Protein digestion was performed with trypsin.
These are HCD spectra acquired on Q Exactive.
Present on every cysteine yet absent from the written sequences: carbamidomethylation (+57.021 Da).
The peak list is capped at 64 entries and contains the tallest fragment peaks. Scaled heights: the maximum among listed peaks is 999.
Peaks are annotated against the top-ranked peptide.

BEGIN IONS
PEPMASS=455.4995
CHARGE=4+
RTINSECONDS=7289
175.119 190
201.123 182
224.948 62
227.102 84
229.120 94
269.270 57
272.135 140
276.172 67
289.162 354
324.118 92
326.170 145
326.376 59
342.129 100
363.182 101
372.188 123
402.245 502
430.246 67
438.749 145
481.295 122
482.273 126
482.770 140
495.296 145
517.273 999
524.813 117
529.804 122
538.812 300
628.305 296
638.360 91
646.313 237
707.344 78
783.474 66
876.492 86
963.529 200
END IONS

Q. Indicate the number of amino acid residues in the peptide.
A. Peptide length = 15 residues.

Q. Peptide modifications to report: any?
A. No, there is none to report.

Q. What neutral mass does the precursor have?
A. First m/z − 1.00728, then × 4: 1817.969 Da.

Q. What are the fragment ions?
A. y1 = 175.119; y2 = 289.162; y3 = 402.245; y4 = 517.273; y5 = 646.313; y6^2+ = 372.188; b2 = 276.172; b7 = 876.492; b7^2+ = 438.749; b8^2+ = 495.296; b9^2+ = 538.812; y2-17 = 272.135; y5-18 = 628.305; y6-18^2+ = 363.182; b7-17^2+ = 430.246; b9-18^2+ = 529.804; int IS = 201.123; int PE = 227.102; int LD = 229.120; int PED-18 = 324.118; int PLD = 326.170; int PED = 342.129

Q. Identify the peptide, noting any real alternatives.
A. KFKFPLDISPEDLNR - 99%

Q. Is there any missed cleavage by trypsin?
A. Total missed: 2 (after K1 and K3).

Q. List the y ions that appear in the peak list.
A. y1, y2, y3, y4, y5 and y6.

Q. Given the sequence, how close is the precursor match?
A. The expected m/z is 455.4992, making the error +0.7 ppm.